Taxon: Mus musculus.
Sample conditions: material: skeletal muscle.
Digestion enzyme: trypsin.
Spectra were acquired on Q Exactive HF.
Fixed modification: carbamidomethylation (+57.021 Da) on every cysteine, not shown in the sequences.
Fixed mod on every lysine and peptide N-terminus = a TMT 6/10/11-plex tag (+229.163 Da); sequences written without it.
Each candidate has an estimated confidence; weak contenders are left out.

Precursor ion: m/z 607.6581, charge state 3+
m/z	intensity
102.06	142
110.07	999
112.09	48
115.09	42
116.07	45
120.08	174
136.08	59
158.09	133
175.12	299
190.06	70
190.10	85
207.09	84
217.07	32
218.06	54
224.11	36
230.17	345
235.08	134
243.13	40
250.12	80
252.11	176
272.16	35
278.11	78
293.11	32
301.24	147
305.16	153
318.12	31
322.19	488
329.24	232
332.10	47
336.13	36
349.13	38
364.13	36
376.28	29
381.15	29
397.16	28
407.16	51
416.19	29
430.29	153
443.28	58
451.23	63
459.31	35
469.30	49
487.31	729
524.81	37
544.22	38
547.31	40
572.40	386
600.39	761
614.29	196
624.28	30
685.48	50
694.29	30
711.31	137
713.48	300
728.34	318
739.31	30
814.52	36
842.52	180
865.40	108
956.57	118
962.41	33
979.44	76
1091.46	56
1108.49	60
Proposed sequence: VTGLLENHNYEFR [0.99]
Calculated monoisotopic mass: 1819.9420 Da
Mass error: +5.8 ppm
Cleavages seen: 12 of 12
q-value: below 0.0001
Protein match: Titin (Ttn, A2ASS6)
Position in protein: 24587-24599
Species: Mus musculus
Measured neutral mass: 1819.952 Da
Order not shown by the fragments: none
Peak labels:
102.06 Imm-E
110.07 Imm-H
112.09 Imm-R-NH3
120.08 Imm-F
136.08 Imm-Y
158.09 y1-NH3
175.12 y1
224.11 internal-NH-CO
230.17 tag ion
243.13 internal-LE
250.12 internal-NY-CO
252.11 internal-NH
272.16 internal-TGL
278.11 internal-NY
293.11 internal-YE
301.24 a1
305.16 y2-NH3
322.19 y2
329.24 b1
381.15 internal-ENH
407.16 internal-NYE
430.29 b2
451.23 y3
459.31 a3
469.30 b3-H2O
487.31 b3
544.22 internal-HNYE
547.31 b8 2+
572.40 a4
600.39 b4
614.29 y4
685.48 a5
711.31 y5-NH3
713.48 b5
728.34 y5
814.52 a6
842.52 b6
865.40 y6
956.57 b7
962.41 y7-NH3
979.44 y7
1091.46 y8-NH3
1108.49 y8